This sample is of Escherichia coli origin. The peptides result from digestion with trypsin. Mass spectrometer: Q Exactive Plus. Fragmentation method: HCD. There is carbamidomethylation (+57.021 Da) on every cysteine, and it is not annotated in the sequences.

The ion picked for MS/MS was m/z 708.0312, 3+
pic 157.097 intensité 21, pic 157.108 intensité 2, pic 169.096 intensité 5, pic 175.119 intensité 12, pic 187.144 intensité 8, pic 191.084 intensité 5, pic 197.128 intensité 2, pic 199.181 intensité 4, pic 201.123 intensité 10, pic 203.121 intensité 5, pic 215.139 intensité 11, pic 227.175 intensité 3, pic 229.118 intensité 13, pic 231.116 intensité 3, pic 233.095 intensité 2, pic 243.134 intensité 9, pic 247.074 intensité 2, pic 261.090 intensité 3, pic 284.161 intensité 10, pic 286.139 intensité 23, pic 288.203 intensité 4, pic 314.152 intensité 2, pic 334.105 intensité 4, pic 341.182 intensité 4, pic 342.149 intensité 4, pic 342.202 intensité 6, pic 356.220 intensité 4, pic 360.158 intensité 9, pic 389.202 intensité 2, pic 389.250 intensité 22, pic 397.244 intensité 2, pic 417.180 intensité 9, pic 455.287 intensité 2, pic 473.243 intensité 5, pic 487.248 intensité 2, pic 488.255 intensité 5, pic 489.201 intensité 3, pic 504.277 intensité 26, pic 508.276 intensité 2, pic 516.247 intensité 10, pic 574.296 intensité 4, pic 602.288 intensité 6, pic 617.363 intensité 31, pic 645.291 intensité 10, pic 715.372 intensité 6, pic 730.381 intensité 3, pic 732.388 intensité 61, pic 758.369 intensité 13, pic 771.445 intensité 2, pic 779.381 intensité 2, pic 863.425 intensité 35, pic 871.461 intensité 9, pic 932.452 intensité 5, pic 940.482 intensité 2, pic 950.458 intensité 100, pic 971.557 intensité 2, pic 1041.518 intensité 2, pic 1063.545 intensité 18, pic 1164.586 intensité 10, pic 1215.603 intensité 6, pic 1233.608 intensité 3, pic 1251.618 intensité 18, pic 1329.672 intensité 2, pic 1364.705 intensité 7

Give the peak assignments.
157.097 → b2
157.108 → y1-H2O
175.119 → y1
187.144 → int. TL-CO
197.128 → int. TL-H2O
199.181 → int. IL-CO
201.123 → int. LS
203.121 → int. MV-CO
215.139 → int. TL
227.175 → int. IL
229.118 → int. VE
231.116 → int. MV
233.095 → int. EM-CO
243.134 → int. EI
247.074 → int. MD
261.090 → int. EM
286.139 → b3
288.203 → y2
334.105 → int. SMD
342.149 → int. VEM-H2O
342.202 → int. VEI
356.220 → int. EIL
360.158 → int. VEM
389.202 → int. STLS
389.250 → y3
417.180 → b4
455.287 → int. VEIL
473.243 → int. MVEI
487.248 → y4-NH3
488.255 → a5
489.201 → int. EMVE
504.277 → y4
516.247 → b5
617.363 → y5
645.291 → b6
730.381 → a7
732.388 → y6
758.369 → b7
863.425 → y7
871.461 → b8
932.452 → y8-H2O
940.482 → b9-H2O
950.458 → y8
1041.518 → b10-H2O
1063.545 → y9
1164.586 → y10
1233.608 → y11-H2O
1251.618 → y11
1364.705 → y12

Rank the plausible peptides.
GVEMVEILSTLSMDIDTLR (99%)

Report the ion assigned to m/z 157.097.
m/z 157.097 represents b2, namely the first 2 residues (GV), charge 1+.